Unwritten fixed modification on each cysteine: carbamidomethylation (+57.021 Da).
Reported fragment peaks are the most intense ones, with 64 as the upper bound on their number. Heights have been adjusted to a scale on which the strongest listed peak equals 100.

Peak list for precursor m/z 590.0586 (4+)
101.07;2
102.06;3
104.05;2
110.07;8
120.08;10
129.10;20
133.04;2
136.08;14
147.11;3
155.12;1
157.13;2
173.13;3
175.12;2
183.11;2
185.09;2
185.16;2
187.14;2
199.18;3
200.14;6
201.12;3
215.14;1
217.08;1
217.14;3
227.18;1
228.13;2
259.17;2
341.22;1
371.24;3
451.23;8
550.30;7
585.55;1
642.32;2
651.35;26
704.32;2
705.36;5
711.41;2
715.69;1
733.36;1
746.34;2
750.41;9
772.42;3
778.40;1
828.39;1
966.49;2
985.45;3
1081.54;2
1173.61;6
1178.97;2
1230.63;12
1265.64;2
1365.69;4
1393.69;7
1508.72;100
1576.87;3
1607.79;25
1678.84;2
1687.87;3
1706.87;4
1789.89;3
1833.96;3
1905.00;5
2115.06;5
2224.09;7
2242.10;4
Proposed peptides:
1. HARERVTPPEGYDVVTVFRE	good
Molecular formula: C104H161N31O32; Theoretical neutral mass: 2356.1924 Da; Error: +5.5 ppm; Backbone bonds with an ion: 8 of 19; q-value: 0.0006; Precursor neutral mass: 2356.205 Da; Stretches of unproven order: H1-E10, F18-E20
Peak annotations: b(13) at 1508.72, y(5) at 651.35, b(14) at 1607.79, imm Y at 136.08, b(11) at 1230.63, imm F at 120.08, y(6) at 750.41, imm H at 110.07, y(3) at 451.23, b(12) at 1393.69, y(4) at 550.30, b(10) at 1173.61, b(16)-H2O at 1789.89, imm E at 102.06, internal VT-CO at 173.13, internal VT at 201.12, b(13)-NH3 2+ at 746.34, internal VT-H2O at 183.11, precursor-H2O 4+ at 585.55

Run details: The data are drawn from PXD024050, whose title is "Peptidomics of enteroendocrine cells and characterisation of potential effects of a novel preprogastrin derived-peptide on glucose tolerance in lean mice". The sample analysed here came from Mus musculus. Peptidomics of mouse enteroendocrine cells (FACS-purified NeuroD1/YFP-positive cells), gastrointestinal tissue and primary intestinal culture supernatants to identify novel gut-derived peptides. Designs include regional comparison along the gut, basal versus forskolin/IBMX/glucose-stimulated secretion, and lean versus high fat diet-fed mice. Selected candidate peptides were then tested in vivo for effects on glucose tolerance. Enzymatic digestion was performed using trypsin. Acquired on Q Exactive.